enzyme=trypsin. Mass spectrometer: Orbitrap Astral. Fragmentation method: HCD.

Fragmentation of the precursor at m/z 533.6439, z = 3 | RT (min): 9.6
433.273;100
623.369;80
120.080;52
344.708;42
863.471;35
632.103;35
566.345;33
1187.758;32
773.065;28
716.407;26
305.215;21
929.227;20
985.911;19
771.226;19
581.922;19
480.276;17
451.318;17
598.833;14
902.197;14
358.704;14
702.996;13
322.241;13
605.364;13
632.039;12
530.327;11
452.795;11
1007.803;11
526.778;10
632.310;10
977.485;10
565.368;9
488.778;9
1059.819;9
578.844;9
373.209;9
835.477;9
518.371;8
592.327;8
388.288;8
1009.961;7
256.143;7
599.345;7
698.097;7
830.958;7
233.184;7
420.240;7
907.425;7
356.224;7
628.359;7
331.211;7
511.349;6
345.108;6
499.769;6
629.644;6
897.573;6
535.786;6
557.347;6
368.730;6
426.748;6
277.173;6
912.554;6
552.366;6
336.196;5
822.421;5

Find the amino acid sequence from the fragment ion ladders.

In neutral form, the 3+ precursor at m/z 533.6439 has a mass of 1597.910 Da.

y series, reading in from the C-terminus, initial value water plus a proton (19.018):
y1 451.318: +432.300 = K(+304.21)
y2 566.345: +115.027 = D
y3 623.369: +57.024 = G
Subtract the last y ion from the whole peptide (MH+): 975.55 = a gap of unknown composition

b ions: N-terminus first, starting mass one proton (1.007):
b1 433.273: +432.266 = Q with the terminal +304.21
b2 530.327: +97.054 = P
b3 716.407: +186.080 = W
b4 863.471: +147.064 = F

The complement of y 623.369 lies 113.08 from b 863.471: L/I

(tmtpro)-QPWFLGDK(tmtpro) is the matched peptide, and its calculated mass is 1597.911 Da. The steps do not tell L from I, so the letters chosen there are not shown by the ladders.

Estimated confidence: 99%
Ions assigned:
451.318  y1
566.345  y2
623.369  y3
368.730  y4^2
433.273  b1
530.327  b2
716.407  b3
863.471  b4
605.364  y3-H2O
835.477  a4
120.080  immonium F
305.215  intact tag